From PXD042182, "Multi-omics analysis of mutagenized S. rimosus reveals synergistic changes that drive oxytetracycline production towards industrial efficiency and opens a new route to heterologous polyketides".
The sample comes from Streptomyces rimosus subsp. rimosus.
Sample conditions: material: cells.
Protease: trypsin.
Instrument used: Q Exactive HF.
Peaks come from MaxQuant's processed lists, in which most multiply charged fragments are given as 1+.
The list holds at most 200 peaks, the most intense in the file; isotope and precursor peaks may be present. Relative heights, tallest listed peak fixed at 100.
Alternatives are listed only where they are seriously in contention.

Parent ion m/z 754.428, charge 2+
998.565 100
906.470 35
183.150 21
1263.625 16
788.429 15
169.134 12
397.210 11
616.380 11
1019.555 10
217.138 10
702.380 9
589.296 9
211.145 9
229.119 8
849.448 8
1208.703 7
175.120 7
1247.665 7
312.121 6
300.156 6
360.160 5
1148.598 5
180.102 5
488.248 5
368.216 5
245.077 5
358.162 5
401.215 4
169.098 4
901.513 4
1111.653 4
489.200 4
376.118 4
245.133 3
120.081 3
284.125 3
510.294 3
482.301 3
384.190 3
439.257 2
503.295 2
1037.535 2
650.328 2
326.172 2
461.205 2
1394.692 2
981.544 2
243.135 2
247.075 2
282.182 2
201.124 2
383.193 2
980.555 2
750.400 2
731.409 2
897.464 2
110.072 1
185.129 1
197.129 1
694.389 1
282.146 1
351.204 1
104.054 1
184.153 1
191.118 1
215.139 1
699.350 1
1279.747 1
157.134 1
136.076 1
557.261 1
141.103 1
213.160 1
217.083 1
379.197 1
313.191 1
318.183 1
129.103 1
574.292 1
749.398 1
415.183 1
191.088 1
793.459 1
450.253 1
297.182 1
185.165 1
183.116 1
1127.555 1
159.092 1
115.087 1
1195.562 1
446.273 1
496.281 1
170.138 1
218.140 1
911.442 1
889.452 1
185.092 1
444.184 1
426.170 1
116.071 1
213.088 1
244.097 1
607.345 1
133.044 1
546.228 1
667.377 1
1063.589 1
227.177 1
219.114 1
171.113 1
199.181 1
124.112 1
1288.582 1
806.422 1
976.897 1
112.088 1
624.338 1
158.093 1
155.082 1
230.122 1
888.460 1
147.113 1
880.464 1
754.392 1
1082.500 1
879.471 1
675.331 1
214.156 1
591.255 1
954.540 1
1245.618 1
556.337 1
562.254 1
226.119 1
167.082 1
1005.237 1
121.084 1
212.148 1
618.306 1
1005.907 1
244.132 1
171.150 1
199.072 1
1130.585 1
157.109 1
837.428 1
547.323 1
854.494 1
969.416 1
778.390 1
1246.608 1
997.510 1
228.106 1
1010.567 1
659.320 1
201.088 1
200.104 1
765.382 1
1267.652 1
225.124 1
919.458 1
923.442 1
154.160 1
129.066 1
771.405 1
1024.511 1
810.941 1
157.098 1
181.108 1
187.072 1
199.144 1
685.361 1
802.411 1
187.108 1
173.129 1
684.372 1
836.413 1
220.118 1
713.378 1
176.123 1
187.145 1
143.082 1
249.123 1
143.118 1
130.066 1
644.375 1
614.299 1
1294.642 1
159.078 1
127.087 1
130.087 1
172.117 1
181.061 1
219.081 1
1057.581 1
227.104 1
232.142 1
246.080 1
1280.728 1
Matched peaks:
mz,ion
175.120,y1 +R
446.273,y4 +GTL
503.295,y5 +G
616.380,y6 +L
731.409,y7 +D
788.429,y8 +G
901.513,y9 +I
998.565,y10 +P
1111.653,y11 +I
1208.703,y12 +P
1279.747,y13 +A
229.119,b2 +LD
300.156,b3 +A
397.210,b4 +P
510.294,b5 +I
607.345,b6 +P
157.109,y1-H2O
158.093,y1-NH3
771.405,y8-NH3
980.555,y10-H2O
981.544,y10-NH3
547.323,y11-H2O++
282.146,b3-H2O
379.197,b4-H2O
201.124,a2
482.301,a5
141.103,int(AP-CO)
143.118,int(IG-CO)
159.078,int(GT)
169.098,int(AP)
171.113,int(IG)
183.150,int(PI-CO)
187.072,int(DA)
187.145,int(TL-CO)
197.129,int(TL-H2O)
211.145,int(PI)
215.139,int(TL)
282.182,int(API)
284.125,int(DAP)
383.193,int(PIGD)
496.281,int(PIGDL)
112.088,immonium R-NH3
176.123,y1 isotope
184.153,int(PI-CO) isotope
212.148,int(PI) isotope
230.122,b2 isotope
Ranked matches:
1. LDAPIPIGDLGGTLR, 0.99
Monoisotopic mass: 1506.8406 Da
Protein match: PhoH-like protein (ybeZ1, A0ABY3Z0P5)
Position in protein: 77-91
Neutral mass: 1506.841 Da